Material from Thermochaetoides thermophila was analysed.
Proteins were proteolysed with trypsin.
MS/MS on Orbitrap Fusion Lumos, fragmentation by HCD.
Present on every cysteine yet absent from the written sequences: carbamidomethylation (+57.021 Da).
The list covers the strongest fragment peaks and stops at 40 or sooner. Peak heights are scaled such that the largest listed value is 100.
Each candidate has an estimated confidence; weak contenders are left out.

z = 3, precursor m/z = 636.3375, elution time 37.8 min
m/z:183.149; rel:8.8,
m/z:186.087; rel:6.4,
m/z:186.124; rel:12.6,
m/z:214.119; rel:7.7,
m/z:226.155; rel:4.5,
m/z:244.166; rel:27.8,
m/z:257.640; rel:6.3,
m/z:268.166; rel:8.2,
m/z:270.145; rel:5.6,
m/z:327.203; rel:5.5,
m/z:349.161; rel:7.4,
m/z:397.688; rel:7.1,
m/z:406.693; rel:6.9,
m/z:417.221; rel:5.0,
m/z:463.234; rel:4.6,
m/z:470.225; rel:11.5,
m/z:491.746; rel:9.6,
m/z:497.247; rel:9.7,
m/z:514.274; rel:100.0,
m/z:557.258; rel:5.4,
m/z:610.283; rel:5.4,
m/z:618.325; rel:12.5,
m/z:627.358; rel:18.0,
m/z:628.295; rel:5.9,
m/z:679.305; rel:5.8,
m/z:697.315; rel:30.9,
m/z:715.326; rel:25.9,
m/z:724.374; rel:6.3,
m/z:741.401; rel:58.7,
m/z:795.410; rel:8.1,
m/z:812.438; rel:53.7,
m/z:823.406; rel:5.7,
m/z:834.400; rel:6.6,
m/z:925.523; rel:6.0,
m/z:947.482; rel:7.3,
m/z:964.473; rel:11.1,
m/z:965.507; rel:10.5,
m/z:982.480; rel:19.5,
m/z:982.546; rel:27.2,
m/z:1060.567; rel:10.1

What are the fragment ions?
417.221: y3 +NQR
514.274: y4 +P
257.640: y4++
627.358: y5 +L
741.401: y6 +N
812.438: y7 +A
925.523: y8 +I
982.546: y9 +G
270.145: b3 +PAT
470.225: b5 +AE
557.258: b6 +S
628.295: b7 +A
715.326: b8 +S
982.480: b11 +PIG
497.247: y4-NH3
724.374: y6-NH3
795.410: y7-NH3
610.283: b7-H2O
697.315: b8-H2O
964.473: b11-H2O
186.087: int AN
268.166: int PIG

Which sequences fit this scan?
PATAESASPIGIANLPNQR (firm, 99%)

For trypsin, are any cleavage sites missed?
No site was missed.

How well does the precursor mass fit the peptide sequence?
Calculation gives m/z 636.3376, hence an error of -0.1 ppm.

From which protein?
Putative GTP binding protein (CTHT_0061230, G0SF92, Chaetomium thermophilum), residues 3 to 21.